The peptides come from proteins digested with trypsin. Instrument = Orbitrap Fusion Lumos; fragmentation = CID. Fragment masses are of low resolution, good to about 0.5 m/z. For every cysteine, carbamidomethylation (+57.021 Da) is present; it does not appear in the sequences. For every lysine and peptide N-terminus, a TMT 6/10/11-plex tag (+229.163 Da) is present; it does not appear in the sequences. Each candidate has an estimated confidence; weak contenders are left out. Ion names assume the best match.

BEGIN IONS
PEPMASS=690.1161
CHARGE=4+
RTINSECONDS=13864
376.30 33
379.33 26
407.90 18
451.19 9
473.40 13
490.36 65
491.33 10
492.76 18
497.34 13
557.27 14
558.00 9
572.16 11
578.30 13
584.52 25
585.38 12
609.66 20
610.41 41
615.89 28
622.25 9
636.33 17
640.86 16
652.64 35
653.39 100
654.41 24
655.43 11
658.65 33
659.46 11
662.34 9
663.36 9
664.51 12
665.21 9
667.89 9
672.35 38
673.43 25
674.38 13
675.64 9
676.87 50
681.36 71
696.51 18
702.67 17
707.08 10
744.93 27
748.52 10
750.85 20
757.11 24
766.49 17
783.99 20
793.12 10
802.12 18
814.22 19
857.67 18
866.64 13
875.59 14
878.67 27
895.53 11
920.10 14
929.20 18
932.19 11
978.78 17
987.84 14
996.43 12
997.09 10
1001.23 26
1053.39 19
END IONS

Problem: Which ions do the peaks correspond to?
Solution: 376.30 [y1+], 490.36 [y2+], 653.39 [y3+], 766.49 [y4+], 895.53 [y5+], 707.08 [y9++], 814.22 [y11++], 878.67 [y12++], 929.20 [y13++], 1001.23 [y15++], 497.34 [b3+], 610.41 [b4+], 802.12 [b13++], 875.59 [b14++], 932.19 [b15++], 996.43 [b16++], 636.33 [y3-NH3+], 491.33 [y2+ isotope], 654.41 [y3+ isotope]

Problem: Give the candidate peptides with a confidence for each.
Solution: APVIM(ox)GSTEDVQEFLEIYNK, 99%

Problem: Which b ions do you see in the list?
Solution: b3, b4, b13, b14, b15 and b16.

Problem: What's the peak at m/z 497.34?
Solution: Peak m/z 497.34 -> b3+: the first 3 residues (APV), charge 1+.

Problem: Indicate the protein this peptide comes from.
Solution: Fructose-1,6-bisphosphatase 1 (Fbp1, P19112), residues 315 to 334.